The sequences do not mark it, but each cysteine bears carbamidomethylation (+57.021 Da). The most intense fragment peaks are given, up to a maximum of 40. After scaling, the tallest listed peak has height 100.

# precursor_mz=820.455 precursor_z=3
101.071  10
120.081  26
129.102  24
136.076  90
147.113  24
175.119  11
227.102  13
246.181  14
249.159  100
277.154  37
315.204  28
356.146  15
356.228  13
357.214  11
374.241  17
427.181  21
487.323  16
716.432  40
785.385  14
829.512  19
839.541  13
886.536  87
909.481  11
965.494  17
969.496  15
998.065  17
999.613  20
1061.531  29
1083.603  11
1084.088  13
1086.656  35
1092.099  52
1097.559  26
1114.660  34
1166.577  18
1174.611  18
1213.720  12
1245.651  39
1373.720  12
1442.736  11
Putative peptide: YLSTPDRLDLAQSLGLTQLQVK - secure, 99%
Modifications: none
Molecular formula: C109H183N29O35
Matched intensity: 72%
Bonds covered: 14 of 21
Observed mass: 2458.343 Da
Order taken from the database: Y1-L2, S3-T4, P5-D9, T17-Q18
Fragment matches: a2 249.159; imm Y 136.076; y8 886.536; y20++ 1092.099; y6 716.432; b11 1245.651; b2 277.154; y10 1086.656; b9 1061.531; y1-H2O 129.102; y1 147.113; y9 999.613; y7 829.512; b10 1174.611; y18++ 998.065; y3 374.241; y4 487.323; y2 246.181; y3-H2O 356.228; b12 1373.720; y20-NH3++ 1083.603; b13-H2O 1442.736; y3-NH3 357.214; imm Q 101.071

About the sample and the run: Sample details: run type: standard. Frag. method: HCD. The peptides are synthetic standards.